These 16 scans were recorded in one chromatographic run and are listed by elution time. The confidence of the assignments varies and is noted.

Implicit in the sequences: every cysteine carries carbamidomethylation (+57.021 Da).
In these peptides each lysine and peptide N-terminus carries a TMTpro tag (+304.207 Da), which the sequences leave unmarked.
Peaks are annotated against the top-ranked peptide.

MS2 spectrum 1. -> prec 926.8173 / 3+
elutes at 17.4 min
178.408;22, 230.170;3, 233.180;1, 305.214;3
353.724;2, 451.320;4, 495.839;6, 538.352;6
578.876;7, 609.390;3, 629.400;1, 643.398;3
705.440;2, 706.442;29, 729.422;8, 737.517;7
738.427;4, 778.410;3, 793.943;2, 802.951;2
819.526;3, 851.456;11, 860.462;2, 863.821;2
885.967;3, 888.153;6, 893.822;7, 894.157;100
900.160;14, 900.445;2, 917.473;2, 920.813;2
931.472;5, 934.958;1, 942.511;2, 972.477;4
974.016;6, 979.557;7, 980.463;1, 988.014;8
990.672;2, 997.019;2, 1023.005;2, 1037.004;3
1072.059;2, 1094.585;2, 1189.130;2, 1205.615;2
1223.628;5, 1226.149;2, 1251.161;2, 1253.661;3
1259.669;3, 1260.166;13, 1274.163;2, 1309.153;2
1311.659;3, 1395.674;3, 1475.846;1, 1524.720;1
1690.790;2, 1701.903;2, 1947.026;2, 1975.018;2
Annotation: y1 +K = 451.320, y2 +S = 538.352, y3 +A = 609.390, y4 +P = 706.442, y4++ = 353.724, y5 +L = 819.526, y6 +C = 979.557, y7 +D = 1094.585, y8 +E = 1223.628, y10 +GD = 1395.674, y11 +E = 1524.720, b1 +K = 737.517, b3 +PR = 990.672, b3++ = 495.839, b8++ = 778.410, b10++ +ED = 900.445, b11++ +C = 980.463, b12++ +L = 1037.004, y8-H2O = 1205.615, y13-H3PO4 = 1690.790, y15-H3PO4++ = 972.477, b5-H3PO4++ = 578.876, b6-H3PO4++ = 643.398, b8-H3PO4++ = 729.422, b9-H3PO4++ = 793.943, b10-H3PO4 = 1701.903, b10-H3PO4++ = 851.456, b11-H3PO4++ = 931.472, b12-H3PO4 = 1975.018, b12-H3PO4++ = 988.014, b14-H3PO4++ = 1072.059, precursor-H3PO4+++ = 894.157, precursor-H2O+++ = 920.813, cleaved tag = 305.214
Top candidate: KPRPS[Phospho]EGDEDCLPASK
ID confidence: very high, 99%
Other contenders: n/a
Chemical formula: C97[13C]21H196N25[15N]6O40PS
Mass error: +2.2 ppm
Cleavages seen: 12 of 15

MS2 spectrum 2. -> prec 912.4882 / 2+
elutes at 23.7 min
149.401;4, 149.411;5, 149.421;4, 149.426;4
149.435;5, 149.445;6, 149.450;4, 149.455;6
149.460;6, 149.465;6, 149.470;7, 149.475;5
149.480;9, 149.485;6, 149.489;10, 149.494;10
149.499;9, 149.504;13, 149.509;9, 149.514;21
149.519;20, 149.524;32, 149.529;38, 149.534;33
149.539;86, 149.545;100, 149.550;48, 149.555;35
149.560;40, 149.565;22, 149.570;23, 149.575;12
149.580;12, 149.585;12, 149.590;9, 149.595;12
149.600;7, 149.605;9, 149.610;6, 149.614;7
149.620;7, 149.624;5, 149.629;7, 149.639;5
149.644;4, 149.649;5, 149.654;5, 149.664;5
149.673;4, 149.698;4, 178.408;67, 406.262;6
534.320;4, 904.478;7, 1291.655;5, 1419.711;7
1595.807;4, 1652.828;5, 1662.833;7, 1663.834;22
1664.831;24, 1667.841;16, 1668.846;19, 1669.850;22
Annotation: b1 +T = 406.262, b2 +Q = 534.320, b6 = 904.478
Top candidate: TQGANQSGQVFGLGR
ID confidence: very low, 25%
Other contenders: n/a

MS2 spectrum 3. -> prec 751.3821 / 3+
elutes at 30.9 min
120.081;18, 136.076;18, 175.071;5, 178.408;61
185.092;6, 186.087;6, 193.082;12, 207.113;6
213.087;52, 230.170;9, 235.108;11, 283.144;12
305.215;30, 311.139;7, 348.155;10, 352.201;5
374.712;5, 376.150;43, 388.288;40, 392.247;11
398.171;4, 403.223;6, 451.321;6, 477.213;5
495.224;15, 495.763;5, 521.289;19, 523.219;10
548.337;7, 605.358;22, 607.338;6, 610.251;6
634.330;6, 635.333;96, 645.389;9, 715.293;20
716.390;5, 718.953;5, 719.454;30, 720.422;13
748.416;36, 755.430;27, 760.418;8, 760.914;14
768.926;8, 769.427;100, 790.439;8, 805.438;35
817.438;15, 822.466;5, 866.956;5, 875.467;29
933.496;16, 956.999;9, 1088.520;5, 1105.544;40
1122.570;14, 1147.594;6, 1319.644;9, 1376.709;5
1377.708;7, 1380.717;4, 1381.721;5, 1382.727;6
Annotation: y2 +SS = 193.082, y6 = 715.293, y7 +K = 1147.594, y9 +GD = 1319.644, b1 +S = 392.247, b2 +E = 521.289, b3 +N = 635.333, b4 +L = 748.416, b5 +G = 805.438, b6 +Q = 933.496, b8 +GD = 1105.544, b9++ +K = 769.427, b11++ +PD = 875.467, b12++ +Y = 956.999, y2-H2O = 175.071, b8-NH3 = 1088.520, b9-H2O++ = 760.418, b9-NH3++ = 760.914, b11-NH3++ = 866.956, a3 = 607.338, a4 = 720.422, int(PD-CO) = 185.092, int(GQ) = 186.087, int(FS-CO) = 207.113, int(PD) = 213.087, int(FS) = 235.108, int(YF-CO) = 283.144, int(YF) = 311.139, int(PDY) = 376.150, int(YFS) = 398.171, int(PDYF) = 523.219, int(DK) = 548.337, int(GDK) = 605.358, int(PDYFS) = 610.251, int(DKP) = 645.389, F immonium = 120.081, Y immonium = 136.076, cleaved tag = 305.215
Top candidate: SENLGQGDKPDYFSS
ID confidence: very high, 99%
Other contenders: n/a
Chemical formula: C86[13C]14H152N20[15N]4O34
Mass error: -0.4 ppm
Cleavages seen: 11 of 14

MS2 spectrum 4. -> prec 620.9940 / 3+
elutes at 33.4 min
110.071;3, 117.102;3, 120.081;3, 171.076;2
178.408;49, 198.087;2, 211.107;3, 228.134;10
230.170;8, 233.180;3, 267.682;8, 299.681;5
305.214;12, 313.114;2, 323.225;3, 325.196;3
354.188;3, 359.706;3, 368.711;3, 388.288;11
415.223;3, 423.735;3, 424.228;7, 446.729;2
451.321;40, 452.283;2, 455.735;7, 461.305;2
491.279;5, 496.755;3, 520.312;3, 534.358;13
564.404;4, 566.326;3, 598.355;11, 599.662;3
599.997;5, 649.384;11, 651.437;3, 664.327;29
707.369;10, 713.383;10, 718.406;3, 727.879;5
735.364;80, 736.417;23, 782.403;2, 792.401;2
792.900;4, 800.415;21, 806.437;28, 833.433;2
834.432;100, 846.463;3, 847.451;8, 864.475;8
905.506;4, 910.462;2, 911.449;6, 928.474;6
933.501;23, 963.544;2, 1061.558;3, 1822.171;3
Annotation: y1 +K = 451.321, y2 +M[Oxidation] = 598.355, y2++ = 299.681, y3 +D = 713.383, y4 +S = 800.415, y5 +Q = 928.474, b1 +F = 452.283, b3 +D[Dehydrated]D = 664.327, b4 +A = 735.364, b5 +V = 834.432, b6 +V = 933.501, b7 +Q = 1061.558, y2-CH4SO = 534.358, y2-CH4SO++ = 267.682, y3-CH4SO = 649.384, y4-CH4SO = 736.417, y4-H2O = 782.403, y5-CH4SO = 864.475, y5-H2O = 910.462, y5-NH3 = 911.449, y5-H2O++ = 455.735, y6-CH4SO = 963.544, a4 = 707.369, a5 = 806.437, a6 = 905.506, precursor-CH4SO+++ = 599.662, int(VQ) = 228.134, F immonium = 120.081, cleaved tag = 305.214, precursor-CH4SO+++ isotope = 599.997
Top candidate: FD[Dehydrated]DAVVQSDM[Oxidation]K
ID confidence: low, 45%
Other contenders: FDD[Dehydrated]AVVQSDM[Oxidation]K, low, 45%
Same sequence; the site is what is uncertain.

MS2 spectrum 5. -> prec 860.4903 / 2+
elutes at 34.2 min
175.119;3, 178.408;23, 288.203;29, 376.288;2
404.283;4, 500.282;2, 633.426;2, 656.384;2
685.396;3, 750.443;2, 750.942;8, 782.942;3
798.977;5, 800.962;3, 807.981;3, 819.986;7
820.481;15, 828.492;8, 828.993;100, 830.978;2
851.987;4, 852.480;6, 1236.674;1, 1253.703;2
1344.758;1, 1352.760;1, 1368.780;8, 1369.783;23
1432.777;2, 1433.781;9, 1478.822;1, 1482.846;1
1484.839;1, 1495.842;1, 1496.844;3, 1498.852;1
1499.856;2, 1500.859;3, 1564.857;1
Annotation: y1 +R = 175.119, y2 +L = 288.203, y4 +PD = 500.282, y5 +R = 656.384, b1 +V = 404.283, b10 = 1432.777, b10-CH4SO = 1368.780, a1 = 376.288, precursor-CH4SO++ = 828.492
Top candidate: VSM[Oxidation]IALERPDLR
ID confidence: moderate, 80%
Other contenders: n/a

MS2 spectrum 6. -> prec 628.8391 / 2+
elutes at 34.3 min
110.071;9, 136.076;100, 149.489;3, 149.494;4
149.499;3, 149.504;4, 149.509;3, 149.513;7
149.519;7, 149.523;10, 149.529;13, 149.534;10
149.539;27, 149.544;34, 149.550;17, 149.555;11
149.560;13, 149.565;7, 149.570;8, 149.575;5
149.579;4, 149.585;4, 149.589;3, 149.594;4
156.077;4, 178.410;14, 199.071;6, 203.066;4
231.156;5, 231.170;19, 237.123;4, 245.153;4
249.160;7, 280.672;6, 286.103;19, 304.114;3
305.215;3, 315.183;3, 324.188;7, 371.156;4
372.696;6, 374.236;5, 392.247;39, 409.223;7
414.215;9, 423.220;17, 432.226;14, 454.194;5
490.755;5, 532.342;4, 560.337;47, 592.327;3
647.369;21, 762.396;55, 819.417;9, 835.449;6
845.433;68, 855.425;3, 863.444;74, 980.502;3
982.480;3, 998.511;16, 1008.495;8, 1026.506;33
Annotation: y2 +IV = 231.170, b1 +S = 392.247, b3 +PA = 560.337, b4 +S = 647.369, b5 +D = 762.396, b6 +T = 863.444, b7 +Y = 1026.506, b6-H2O = 845.433, b7-H2O = 1008.495, a3 = 532.342, a6 = 835.449, a7 = 998.511, int(SD) = 203.066, int(SDT-H2O) = 286.103, int(SDT) = 304.114, int(PASD) = 371.156, Y immonium = 136.076, cleaved tag = 305.215
Top candidate: SPASDTYIV
ID confidence: very high, 99%
Other contenders: n/a
Chemical formula: C50[13C]7H90N10[15N]2O19
Mass error: +1.3 ppm
Cleavages seen: 6 of 8

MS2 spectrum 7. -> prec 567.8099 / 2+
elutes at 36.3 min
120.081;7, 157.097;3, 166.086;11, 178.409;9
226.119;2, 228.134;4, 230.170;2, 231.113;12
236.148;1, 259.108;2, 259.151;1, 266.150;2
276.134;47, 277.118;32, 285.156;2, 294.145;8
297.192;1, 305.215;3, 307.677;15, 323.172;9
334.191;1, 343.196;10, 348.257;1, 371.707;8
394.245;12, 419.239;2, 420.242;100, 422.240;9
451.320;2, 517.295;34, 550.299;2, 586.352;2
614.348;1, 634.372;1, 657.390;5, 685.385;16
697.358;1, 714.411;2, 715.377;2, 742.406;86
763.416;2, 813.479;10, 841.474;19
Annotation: y1 +F = 166.086, y2 +Q = 294.145, y7 = 715.377, b1 +D = 420.242, b2 +P = 517.295, b3 +P = 614.348, b4 +A = 685.385, b5 +G = 742.406, b6 +V = 841.474, y2-H2O = 276.134, y2-NH3 = 277.118, a3 = 586.352, a4 = 657.390, a5 = 714.411, a6 = 813.479, int(GV) = 157.097, int(PAG) = 226.119, int(VQ) = 228.134, int(PPA) = 266.150, int(GVQ) = 285.156, int(PPAG) = 323.172, int(PPAGV) = 422.240, int(PPAGVQ) = 550.299, F immonium = 120.081, cleaved tag = 305.215
Top candidate: DPPAGVQF
ID confidence: very high, 99%
Other contenders: n/a
Chemical formula: C46[13C]7H80N10[15N]2O15
Mass error: +1.0 ppm
Cleavages seen: 7 of 7

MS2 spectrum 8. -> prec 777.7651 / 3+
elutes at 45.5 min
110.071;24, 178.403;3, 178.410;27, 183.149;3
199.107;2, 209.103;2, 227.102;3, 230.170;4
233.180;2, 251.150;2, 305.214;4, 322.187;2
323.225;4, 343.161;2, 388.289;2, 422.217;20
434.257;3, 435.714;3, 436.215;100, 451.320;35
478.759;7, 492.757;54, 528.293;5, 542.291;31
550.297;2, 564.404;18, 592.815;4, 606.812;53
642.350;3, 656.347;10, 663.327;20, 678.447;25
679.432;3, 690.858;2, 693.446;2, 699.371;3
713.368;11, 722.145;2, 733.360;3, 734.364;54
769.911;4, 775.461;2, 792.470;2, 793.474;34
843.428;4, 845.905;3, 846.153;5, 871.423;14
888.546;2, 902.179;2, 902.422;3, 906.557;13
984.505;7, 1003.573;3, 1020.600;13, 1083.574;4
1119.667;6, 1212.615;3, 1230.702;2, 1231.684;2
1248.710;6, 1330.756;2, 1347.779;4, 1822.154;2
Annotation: y1 +K = 451.320, y2 +I = 564.404, y3 +N = 678.447, y4 +N[Deamidated] = 793.474, y5 +L = 906.557, y6 +N = 1020.600, y7 +V = 1119.667, y8 +E = 1248.710, y9 +V = 1347.779, b1 +E = 434.257, b3 +ND = 663.327, b4 +A = 734.364, b5 +H = 871.423, b5++ = 436.215, b6 +L = 984.505, b6++ = 492.757, b7 +V = 1083.574, b7++ = 542.291, b8 +E = 1212.615, b8++ = 606.812, b9++ +V = 656.347, b10++ +N = 713.368, b11++ +L = 769.911, y4-H2O = 775.461, y6-NH3 = 1003.573, y8-H2O = 1230.702, y8-NH3 = 1231.684, y9-NH3 = 1330.756, a5 = 843.428, int(AH) = 209.103, int(HL) = 251.150, int(AHL) = 322.187, int(EVN) = 343.161, H immonium = 110.071, cleaved tag = 305.214
Top candidate: ENDAHLVEVNLN[Deamidated]NIK
ID confidence: moderate, 75%
Other contenders: ENDAHLVEVNLNN[Deamidated]IK, very low, 25%
Same sequence; the site is what is uncertain.

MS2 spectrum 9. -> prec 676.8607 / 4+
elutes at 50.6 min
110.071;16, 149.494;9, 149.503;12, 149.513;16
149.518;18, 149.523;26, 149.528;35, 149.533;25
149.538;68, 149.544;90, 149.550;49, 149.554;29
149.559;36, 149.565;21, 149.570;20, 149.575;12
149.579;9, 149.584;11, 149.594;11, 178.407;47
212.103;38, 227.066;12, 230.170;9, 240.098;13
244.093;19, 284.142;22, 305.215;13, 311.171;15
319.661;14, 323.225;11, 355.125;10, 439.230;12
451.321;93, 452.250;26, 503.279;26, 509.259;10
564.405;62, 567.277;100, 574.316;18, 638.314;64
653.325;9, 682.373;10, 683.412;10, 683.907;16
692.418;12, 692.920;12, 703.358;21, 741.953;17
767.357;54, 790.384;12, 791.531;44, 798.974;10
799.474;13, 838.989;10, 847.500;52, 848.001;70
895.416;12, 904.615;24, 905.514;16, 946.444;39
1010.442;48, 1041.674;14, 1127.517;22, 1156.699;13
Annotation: y1 +K = 451.321, y2 +L = 564.405, y4 +NL = 791.531, y5 +L = 904.615, y6 +H = 1041.674, y7 +D = 1156.699, y9++ +QV = 692.418, y10++ +V = 741.953, y11++ +N = 798.974, y12++ +P = 847.500, b1 +M[Oxidation] = 452.250, b2 +D = 567.277, b3 +A = 638.314, b4 +E = 767.357, b5 +Q = 895.416, b6 +D = 1010.442, y9-H2O++ = 683.412, y9-NH3++ = 683.907, y12-NH3++ = 838.989, b2-CH4SO = 503.279, b3-CH4SO = 574.316, b4-CH4SO = 703.358, b6-CH4SO = 946.444, int(PN) = 212.103, int(QD) = 244.093, int(PNV) = 311.171, int(PNVQ) = 439.230, int(PNVQVD) = 653.325, H immonium = 110.071, cleaved tag = 305.215, y9++ isotope = 692.920, y11++ isotope = 799.474, y12++ isotope = 848.001
Top candidate: M[Oxidation]DAEQDPNVQVDHLNLLK picked at isotope +1
ID confidence: moderate, 65%
Other contenders: M[Oxidation]DAEQDPN[Deamidated]VQVDHLNLLK, very low, 20%
Deamidation and a 13C precursor both add about 1 Da.

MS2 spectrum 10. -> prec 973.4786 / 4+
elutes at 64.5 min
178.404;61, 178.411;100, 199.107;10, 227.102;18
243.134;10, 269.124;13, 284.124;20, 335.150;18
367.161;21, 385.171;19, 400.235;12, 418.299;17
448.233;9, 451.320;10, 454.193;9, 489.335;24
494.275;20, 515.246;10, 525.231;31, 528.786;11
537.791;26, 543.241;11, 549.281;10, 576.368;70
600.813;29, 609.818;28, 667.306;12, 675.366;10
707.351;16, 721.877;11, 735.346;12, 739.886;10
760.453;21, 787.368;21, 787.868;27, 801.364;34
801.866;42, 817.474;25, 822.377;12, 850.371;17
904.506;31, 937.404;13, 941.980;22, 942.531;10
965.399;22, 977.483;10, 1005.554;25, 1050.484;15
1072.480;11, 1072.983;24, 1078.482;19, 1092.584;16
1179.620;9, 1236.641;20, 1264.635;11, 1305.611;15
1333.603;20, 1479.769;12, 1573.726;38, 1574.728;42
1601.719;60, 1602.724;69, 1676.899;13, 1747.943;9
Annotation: y2 +CR = 335.150, y3 +I = 448.233, y4 +T = 549.281, y6 +S[Formyl]A = 735.346, y7 +D = 850.371, y8 +D = 965.399, y9 +L = 1078.482, y12 +PGT = 1333.603, y12++ = 667.306, y16 = 1601.719, y16++ = 801.364, y22++ = 1072.480, b1 +L = 418.299, b2 +A = 489.335, b3 +S = 576.368, b5 +PS = 760.453, b6 +G = 817.474, b7 +S = 904.506, b8 +T = 1005.554, b9 +S = 1092.584, b10 +S = 1179.620, b11 +G = 1236.641, b15 = 1676.899, b16 +A = 1747.943, int(PGGG) = 269.124, int(PEG) = 284.124, int(PEGT) = 385.171, int(PEGTSA) = 543.241, y16++ isotope = 801.866, y22++ isotope = 1072.983, y16 isotope = 1602.724
Top candidate: LASPSGSTSSGLEVVAPEGTSAPGGGPGTLDDS[Formyl]ATICR
ID confidence: low, 50%
Other contenders: LASPSGSTSSGLEVVAPEGTSAPGGGPGT[Formyl]LDDSATICR, very low, 25%
Same sequence; the site is what is uncertain.

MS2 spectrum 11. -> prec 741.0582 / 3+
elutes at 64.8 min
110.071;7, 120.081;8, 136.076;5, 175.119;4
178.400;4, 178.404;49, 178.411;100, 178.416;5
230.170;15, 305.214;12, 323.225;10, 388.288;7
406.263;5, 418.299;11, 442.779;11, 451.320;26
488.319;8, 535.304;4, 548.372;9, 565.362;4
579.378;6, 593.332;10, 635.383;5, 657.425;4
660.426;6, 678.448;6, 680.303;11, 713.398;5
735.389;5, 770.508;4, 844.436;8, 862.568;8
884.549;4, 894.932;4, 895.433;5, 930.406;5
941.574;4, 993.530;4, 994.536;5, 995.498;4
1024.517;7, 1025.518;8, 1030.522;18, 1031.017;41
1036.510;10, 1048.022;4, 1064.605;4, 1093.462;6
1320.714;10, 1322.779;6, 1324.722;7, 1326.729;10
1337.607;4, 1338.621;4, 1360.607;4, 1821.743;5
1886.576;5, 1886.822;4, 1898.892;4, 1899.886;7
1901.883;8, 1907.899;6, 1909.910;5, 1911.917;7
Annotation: no assignments
Top candidate: unassigned

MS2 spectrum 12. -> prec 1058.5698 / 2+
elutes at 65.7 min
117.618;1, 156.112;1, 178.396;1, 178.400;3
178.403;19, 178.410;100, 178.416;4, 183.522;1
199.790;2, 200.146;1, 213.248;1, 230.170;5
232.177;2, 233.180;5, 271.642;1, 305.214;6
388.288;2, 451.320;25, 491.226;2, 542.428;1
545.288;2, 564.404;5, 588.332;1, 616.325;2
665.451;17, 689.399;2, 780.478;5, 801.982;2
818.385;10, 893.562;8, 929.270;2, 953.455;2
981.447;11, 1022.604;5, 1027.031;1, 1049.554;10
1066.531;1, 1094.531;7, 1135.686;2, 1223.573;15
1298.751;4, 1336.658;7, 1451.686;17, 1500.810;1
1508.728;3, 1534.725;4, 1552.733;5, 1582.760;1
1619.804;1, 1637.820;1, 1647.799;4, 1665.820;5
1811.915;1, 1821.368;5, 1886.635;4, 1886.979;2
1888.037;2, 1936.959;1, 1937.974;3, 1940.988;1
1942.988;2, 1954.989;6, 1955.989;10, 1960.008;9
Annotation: y1 +K = 451.320, y2 +I = 564.404, y3 +T = 665.451, y4 +D = 780.478, y5 +L = 893.562, y6 +E = 1022.604, y7 +L = 1135.686, y8 +Y = 1298.751, y10 +SD = 1500.810, b2 +E[Dehydrated]E = 545.288, b3 +A = 616.325, b5 +SD = 818.385, b6 +Y = 981.447, b7 +L = 1094.531, b8 +E = 1223.573, b9 +L = 1336.658, b10 +D = 1451.686, b11 +T = 1552.733, b12 +I = 1665.820, b11-H2O = 1534.725, b12-H2O = 1647.799, a3 = 588.332, a6 = 953.455, a7 = 1066.531, a12 = 1637.820, precursor-H2O++ = 1049.554, cleaved tag = 305.214
Top candidate: E[Dehydrated]EASDYLELDTIK
ID confidence: low, 45%
Other contenders: EE[Dehydrated]ASDYLELDTIK, low, 45%
Same sequence; the site is what is uncertain.

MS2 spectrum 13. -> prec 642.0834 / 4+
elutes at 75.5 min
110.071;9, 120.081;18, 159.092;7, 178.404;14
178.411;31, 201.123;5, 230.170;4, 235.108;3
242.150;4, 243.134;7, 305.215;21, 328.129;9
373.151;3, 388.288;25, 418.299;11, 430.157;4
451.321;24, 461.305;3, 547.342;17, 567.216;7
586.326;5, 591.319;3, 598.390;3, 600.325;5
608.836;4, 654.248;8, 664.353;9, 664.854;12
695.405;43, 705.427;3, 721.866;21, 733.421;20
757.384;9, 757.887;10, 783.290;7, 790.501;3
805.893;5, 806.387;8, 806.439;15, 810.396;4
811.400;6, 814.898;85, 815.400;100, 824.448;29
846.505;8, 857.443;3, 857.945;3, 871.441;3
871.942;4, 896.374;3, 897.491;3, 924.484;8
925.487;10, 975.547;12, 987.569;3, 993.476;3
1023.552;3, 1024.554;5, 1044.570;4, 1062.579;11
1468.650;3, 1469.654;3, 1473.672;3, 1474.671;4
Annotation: y1 +K = 451.321, y2 +F = 598.390, y3 +D[Dehydrated] = 695.405, y4 +E = 824.448, b1 +I = 418.299, b2 +E = 547.342, b3 +W = 733.421, b4 +L = 846.505, b5 +E = 975.547, b6 +S = 1062.579, b7++ +H = 600.325, b8++ +Q = 664.353, b9++ +D = 721.866, b10++ +A = 757.384, b11++ +D = 814.898, b12++ +I = 871.441, y4-H2O = 806.439, b6-H2O = 1044.570, b7-H2O++ = 591.319, b11-H2O++ = 805.893, b11-NH3++ = 806.387, a3 = 705.427, int(LE) = 243.134, int(QDAD) = 430.157, H immonium = 110.071, F immonium = 120.081, W immonium = 159.092, cleaved tag = 305.215, b8++ isotope = 664.854, b10++ isotope = 757.887, b11++ isotope = 815.400, b12++ isotope = 871.942
Top candidate: IEWLESHQDADIED[Dehydrated]FK
ID confidence: high, 90%
Other contenders: n/a
Chemical formula: C104[13C]14H175N23[15N]4O36
Mass error: +0.0 ppm
Cleavages seen: 15 of 15

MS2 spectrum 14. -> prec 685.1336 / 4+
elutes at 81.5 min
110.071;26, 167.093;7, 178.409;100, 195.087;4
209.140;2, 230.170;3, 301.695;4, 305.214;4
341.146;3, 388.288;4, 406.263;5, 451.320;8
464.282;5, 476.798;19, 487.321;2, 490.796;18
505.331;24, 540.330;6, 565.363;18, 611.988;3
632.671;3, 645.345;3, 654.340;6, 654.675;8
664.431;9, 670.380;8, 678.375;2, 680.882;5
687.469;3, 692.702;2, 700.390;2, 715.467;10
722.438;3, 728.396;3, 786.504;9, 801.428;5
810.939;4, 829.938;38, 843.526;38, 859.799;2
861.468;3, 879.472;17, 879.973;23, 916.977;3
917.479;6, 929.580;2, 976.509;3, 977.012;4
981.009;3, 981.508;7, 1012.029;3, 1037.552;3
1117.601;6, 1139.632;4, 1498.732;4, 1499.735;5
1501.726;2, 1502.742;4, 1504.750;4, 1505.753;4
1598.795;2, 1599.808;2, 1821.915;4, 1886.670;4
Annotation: y1 +K = 451.320, y2 +N = 565.363, y3 +V = 664.431, y7 = 1139.632, y9++ +SL = 670.380, y11++ +FD = 801.428, y12++ +G = 829.938, y13++ +V = 879.472, y15++ +GH = 976.509, y16++ +A = 1012.029, b1 +T = 406.263, b2 +V = 505.331, b4 +PL = 715.467, b5 +A = 786.504, b6 +G = 843.526, b7++ +H = 490.796, b8++ +V = 540.330, b15++ = 916.977, b16++ +Q = 981.009, b17++ +L = 1037.552, b2-H2O = 487.321, a4 = 687.469, precursor-NH3++++ = 680.882, int(GH-CO) = 167.093, int(GH) = 195.087, H immonium = 110.071, cleaved tag = 305.214, y13++ isotope = 879.973, b15++ isotope = 917.479, y15++ isotope = 977.012, b16++ isotope = 981.508
Top candidate: TVPLAGHVGFDSLPDQLVNK plus a sodium ion in place of a proton (+21.982 Da), site not determined
ID confidence: high, 90%
Other contenders: n/a

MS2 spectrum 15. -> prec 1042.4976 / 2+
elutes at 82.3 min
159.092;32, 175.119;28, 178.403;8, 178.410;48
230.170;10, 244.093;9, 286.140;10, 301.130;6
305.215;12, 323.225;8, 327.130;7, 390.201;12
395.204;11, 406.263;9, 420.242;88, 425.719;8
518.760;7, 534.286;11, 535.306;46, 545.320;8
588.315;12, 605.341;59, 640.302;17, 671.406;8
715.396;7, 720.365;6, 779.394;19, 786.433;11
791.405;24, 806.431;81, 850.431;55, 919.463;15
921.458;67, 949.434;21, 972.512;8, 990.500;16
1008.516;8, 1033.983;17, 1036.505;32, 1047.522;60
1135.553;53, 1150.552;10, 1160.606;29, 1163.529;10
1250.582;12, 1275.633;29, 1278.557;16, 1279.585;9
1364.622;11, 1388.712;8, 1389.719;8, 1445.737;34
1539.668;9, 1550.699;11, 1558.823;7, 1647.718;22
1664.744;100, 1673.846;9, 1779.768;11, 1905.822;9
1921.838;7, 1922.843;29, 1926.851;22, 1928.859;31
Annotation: y1 +R = 175.119, y4 +WLA = 545.320, y6 +FN = 806.431, y7 +D = 921.458, y9 +VD = 1135.553, y10 +D = 1250.582, y11 +N = 1364.622, y12 +W = 1550.699, y13 +N = 1664.744, b1 +N[Deamidated] = 420.242, b2 +N = 534.286, b3 +W = 720.365, b5 +ND = 949.434, b7 +VD = 1163.529, b8 +D = 1278.557, b10 +FN = 1539.668, y13-NH3 = 1647.718, precursor-NH3++ = 1033.983, int(NW) = 301.130, W immonium = 159.092, cleaved tag = 305.215
Top candidate: N[Deamidated]NWNDVDDFNWLAR
ID confidence: very high, 99%
Other contenders: n/a
Chemical formula: C87[13C]7H131N23[15N]2O29
Mass error: +4.1 ppm
Cleavages seen: 9 of 13

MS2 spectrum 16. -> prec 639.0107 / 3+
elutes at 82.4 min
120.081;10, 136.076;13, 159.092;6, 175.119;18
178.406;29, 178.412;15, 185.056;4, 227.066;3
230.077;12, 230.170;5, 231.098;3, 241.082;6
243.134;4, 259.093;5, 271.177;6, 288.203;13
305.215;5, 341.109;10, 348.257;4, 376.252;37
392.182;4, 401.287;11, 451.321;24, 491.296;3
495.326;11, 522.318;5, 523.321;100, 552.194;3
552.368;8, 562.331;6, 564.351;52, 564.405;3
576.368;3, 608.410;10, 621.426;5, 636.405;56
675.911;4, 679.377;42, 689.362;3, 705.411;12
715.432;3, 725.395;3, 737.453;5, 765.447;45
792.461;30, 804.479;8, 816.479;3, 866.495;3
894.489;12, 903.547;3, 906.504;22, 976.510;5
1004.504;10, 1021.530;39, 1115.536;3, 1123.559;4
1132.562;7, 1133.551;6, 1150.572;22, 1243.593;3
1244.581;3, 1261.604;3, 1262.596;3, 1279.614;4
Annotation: y1 +R = 175.119, y2 +I = 288.203, y3 +I = 401.287, y4 +Y = 564.351, y5 +D = 679.377, y6 +L = 792.461, y7 +N = 906.504, y8 +N[Deamidated] = 1021.530, y9 +E = 1150.572, y10 +E = 1279.614, b1 +A = 376.252, b2 +F = 523.321, b3 +L = 636.405, b4 +E = 765.447, b5 +E = 894.489, b7 +N[Deamidated]N = 1123.559, y2-NH3 = 271.177, y8-NH3 = 1004.504, y9-H2O = 1132.562, y9-NH3 = 1133.551, y10-H2O = 1261.604, y10-NH3 = 1262.596, a1 = 348.257, a2 = 495.326, a3 = 608.410, a4 = 737.453, a5 = 866.495, int(N[Deamidated]N) = 230.077, int(EE-CO) = 231.098, int(EE-H2O) = 241.082, int(LE) = 243.134, int(EE) = 259.093, int(LDY) = 392.182, F immonium = 120.081, Y immonium = 136.076, cleaved tag = 305.215
Top candidate: AFLEEN[Deamidated]NLDYIIR
ID confidence: high, 95%
Other contenders: n/a
Chemical formula: C81[13C]7H136N18[15N]2O27
Mass error: +2.3 ppm
Cleavages seen: 12 of 12

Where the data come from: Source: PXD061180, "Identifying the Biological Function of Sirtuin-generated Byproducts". Source species: Homo sapiens. The sample: strain: HCT116; material: cell lysate; extract: soluble fraction after 48-58 °C heat gradient; multiplexed treatments: water control, O-acetyl-ADP-ribose, ADP-ribose, nicotinamide, NAD, AMP (1 mM each). Proteolytic enzyme: trypsin. The spectra come from Orbitrap Fusion Lumos, and fragmentation was by HCD.